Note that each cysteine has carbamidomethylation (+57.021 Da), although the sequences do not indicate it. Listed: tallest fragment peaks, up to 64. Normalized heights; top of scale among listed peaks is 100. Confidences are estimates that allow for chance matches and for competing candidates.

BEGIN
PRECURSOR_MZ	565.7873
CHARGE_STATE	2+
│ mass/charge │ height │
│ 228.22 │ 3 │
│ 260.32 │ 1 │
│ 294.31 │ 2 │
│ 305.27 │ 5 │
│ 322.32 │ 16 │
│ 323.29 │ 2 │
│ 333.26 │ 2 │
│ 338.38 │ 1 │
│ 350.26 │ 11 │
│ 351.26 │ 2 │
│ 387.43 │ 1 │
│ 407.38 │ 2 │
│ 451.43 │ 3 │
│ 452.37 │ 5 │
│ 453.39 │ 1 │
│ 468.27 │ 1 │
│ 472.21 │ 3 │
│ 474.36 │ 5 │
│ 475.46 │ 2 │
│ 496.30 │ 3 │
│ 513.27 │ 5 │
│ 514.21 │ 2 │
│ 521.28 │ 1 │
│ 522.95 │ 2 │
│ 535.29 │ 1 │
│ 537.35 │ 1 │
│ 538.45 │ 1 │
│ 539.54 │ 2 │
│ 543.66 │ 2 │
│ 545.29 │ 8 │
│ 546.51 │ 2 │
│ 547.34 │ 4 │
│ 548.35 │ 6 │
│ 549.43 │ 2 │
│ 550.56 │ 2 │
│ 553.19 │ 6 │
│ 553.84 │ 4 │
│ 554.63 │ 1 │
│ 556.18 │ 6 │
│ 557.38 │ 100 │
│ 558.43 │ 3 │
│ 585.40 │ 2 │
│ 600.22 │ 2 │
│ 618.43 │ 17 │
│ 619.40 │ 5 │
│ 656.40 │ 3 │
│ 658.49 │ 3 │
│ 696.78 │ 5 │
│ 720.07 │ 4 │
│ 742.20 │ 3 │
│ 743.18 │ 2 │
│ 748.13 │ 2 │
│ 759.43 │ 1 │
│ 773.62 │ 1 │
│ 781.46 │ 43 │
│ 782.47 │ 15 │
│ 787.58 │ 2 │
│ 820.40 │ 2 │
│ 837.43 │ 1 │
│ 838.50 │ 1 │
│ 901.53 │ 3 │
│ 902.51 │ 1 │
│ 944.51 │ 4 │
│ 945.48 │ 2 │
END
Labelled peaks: 294.31 = y2 +FK | 618.43 = y5 +PNI | 781.46 = y6 +Y | 944.51 = y7 +Y | 350.26 = b2 +WY | 513.27 = b3 +Y | 322.32 = a2 | 351.26 = b2+i | 514.21 = b3+i | 619.40 = y5+i | 782.47 = y6+i | 945.48 = y7+i
Peptide call: WYYPNIFK
P(correct): 99%
Precursor error: +0.3 ppm
Matched intensity: 34%
Residues the ladder does not order: P4-I6, F7-K8

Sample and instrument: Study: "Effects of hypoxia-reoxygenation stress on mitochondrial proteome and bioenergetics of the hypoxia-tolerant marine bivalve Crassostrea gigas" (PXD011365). Sample source (organism): Magallana gigas. Sample details: material: gill mitochondria; extract: phosphoprotein-enriched mitochondrial proteins. The digesting enzyme was trypsin. Fragments were measured at unit resolution, so match them within 0.5 m/z.